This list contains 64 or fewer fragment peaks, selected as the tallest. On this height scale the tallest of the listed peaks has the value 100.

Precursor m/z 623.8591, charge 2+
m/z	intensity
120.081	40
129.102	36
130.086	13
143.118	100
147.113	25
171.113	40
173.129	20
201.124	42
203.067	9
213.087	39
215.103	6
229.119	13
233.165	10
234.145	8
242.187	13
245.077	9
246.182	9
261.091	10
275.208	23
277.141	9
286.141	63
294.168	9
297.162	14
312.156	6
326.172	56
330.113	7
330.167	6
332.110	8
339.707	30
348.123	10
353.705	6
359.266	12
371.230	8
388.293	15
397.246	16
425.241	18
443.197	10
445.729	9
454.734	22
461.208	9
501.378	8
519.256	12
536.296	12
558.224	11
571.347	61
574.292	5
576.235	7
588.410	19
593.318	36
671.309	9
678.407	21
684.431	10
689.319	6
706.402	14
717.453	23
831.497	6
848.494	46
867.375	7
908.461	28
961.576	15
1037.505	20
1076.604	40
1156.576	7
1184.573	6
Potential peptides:
1. AVDIMESLLKK (confidence 0.99)
Mods: none; Precursor error: +2.7 ppm; Explained intensity: 41%; Bonds covered: 9 of 10; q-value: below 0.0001; Taxon: Fusobacterium nucleatum; Measured neutral mass: 1245.704 Da; Order not shown by the fragments: A1-V2
Marked peaks:
129.102 y1-H2O
130.086 y1-NH3
143.118 a2
147.113 y1
171.113 b2
275.208 y2
286.141 b3
312.156 int. ESL-H2O
330.113 int. MES-H2O
330.167 int. ESL
348.123 int. MES
388.293 y3
461.208 int. IMES
501.378 y4
588.410 y5
717.453 y6
848.494 y7
961.576 y8
1076.604 y9
Probable co-eluting peptide: HRIEGISDEFIPDLVK [z=3] - y2 246.182, b2 294.168, y3 359.266, b4 536.296, y5 571.347, b5 593.318, y6 684.431, b6 706.402, y7 831.497, b8 908.461, b9 1037.505, b10 1184.573

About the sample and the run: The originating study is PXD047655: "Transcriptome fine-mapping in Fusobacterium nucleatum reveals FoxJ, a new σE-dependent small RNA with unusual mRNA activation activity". The sample under study is from Fusobacterium nucleatum subsp. nucleatum ATCC 23726. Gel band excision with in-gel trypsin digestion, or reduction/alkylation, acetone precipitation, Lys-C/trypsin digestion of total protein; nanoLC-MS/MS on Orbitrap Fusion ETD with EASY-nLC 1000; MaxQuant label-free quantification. Conditions of this sample: strain: ATCC 23726; material: cells; genome: NZ_CP028109.1. The protein sample was treated with trypsin for digestion. Tandem mass spectra were obtained on Orbitrap Fusion by means of HCD fragmentation.